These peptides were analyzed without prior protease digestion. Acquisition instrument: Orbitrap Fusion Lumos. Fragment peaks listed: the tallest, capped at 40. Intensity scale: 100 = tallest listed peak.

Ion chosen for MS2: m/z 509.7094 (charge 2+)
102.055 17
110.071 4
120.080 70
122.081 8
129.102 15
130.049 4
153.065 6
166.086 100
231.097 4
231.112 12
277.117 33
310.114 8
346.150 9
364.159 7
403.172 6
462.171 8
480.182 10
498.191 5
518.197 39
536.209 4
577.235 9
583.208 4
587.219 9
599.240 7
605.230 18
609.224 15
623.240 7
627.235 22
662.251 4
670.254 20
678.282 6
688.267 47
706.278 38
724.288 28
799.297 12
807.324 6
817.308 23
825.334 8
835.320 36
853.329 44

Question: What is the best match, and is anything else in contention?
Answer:
* EPHGDSTEF (confidence 99%)

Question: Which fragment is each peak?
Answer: 102.055: a1; 110.071: imm(H); 120.080: imm(F); 166.086: y1; 231.097: TE internal; 277.117: y2-H2O; 310.114: HGD internal; 346.150: b3-H2O; 364.159: b3; 403.172: b4-H2O; 518.197: b5-H2O; 536.209: b5; 605.230: b6-H2O; 623.240: b6; 706.278: b7-H2O; 724.288: b7; 825.334: a8; 835.320: b8-H2O; 853.329: b8

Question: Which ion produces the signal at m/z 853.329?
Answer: Ion: b8. m/z: 853.329. Corresponds to the first 8 residues (EPHGDSTE), charge 1+.

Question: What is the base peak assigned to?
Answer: m/z 166.086 is labelled y1, which refers to the last residue (F), charge 1+.

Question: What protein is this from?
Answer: Chaperone Ric-8A (RIC8A, Q9NPQ8, Homo sapiens), residues 294 to 302.